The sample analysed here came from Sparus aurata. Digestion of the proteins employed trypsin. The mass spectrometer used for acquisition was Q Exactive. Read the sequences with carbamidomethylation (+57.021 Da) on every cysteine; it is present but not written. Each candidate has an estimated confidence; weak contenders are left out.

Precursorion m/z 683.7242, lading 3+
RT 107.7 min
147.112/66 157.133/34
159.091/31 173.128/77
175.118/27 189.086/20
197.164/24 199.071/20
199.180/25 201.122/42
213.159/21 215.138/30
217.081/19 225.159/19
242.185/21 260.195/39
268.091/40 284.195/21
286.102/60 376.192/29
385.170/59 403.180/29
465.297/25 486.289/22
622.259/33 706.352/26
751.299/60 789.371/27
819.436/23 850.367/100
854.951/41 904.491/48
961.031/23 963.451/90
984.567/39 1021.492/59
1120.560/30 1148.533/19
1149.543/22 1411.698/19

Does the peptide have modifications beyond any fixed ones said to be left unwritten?
Negative.

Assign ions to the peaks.
m/z 147.112: y1+ +K
m/z 260.195: y2+ +L
m/z 1021.492: y9+
m/z 1120.560: y10+ +V
m/z 1411.698: y13+ +GPH
m/z 706.352: y13++
m/z 819.436: y15++ +LI
m/z 854.951: y16++ +A
m/z 904.491: y17++ +V
m/z 961.031: y18++ +L
m/z 242.185: b2+ +KL
m/z 465.297: b9++
m/z 215.138: y4-NH3++
m/z 225.159: b2-NH3+
m/z 284.195: int LVA

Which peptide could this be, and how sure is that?
  KLVALIGPHVSEACQSVLK [very high]

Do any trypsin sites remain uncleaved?
1, namely after K1.

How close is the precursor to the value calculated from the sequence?
The calculated m/z comes out at 683.7224, for an error of +2.7 ppm.

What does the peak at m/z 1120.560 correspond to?
The ion observed at m/z 1120.560 is y10+. It represents the last 10 residues (VSEACQSVLK), charge 1+.